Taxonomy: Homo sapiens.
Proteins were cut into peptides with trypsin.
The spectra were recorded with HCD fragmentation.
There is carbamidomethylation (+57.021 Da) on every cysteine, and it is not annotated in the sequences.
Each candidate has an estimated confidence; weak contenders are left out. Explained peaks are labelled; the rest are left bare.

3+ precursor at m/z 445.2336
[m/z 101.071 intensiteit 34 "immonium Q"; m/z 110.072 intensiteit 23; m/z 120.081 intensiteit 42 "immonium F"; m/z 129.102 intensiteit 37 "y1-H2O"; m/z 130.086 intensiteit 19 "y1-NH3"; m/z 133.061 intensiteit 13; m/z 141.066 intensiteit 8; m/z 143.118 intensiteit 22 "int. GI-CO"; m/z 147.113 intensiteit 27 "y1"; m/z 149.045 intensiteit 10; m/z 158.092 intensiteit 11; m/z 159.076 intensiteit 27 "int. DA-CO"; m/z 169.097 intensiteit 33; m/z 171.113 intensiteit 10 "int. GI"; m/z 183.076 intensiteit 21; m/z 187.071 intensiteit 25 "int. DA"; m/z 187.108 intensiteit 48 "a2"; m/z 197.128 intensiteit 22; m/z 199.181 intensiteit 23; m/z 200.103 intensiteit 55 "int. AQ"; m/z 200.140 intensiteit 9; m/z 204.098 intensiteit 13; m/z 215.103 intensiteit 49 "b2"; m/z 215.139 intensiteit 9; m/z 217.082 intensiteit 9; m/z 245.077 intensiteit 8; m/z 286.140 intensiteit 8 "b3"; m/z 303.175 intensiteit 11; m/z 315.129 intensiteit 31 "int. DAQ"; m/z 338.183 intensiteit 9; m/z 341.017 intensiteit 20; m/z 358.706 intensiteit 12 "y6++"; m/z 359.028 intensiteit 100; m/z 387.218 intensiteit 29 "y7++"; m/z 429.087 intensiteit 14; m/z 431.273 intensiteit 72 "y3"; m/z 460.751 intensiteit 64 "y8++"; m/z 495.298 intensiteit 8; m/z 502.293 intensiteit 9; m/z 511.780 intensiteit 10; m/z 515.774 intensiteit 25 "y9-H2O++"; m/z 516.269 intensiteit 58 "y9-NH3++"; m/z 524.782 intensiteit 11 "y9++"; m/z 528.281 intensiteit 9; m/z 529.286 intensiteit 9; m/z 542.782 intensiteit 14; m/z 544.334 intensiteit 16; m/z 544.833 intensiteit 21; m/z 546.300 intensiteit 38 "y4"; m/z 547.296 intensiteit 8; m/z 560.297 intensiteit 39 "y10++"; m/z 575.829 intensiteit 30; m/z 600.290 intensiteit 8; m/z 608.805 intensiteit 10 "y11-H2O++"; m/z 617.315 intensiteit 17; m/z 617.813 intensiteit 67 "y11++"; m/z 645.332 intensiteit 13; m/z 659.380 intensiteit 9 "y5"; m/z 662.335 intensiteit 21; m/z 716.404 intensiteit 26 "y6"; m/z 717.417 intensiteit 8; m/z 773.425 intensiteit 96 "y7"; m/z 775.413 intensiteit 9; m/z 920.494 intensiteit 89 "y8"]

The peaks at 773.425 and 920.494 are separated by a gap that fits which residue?
With a residue mass of 147.068, phenylalanine (F) matches the gap of 147.069.

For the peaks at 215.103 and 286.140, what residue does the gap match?
Gap 71.037: alanine (A), residue mass 71.037.

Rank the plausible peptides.
1. VDAQFGGIDQRK	99%

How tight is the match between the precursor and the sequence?
With a calculated m/z of 445.2335, the error comes to +0.3 ppm.

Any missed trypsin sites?
1, after R11.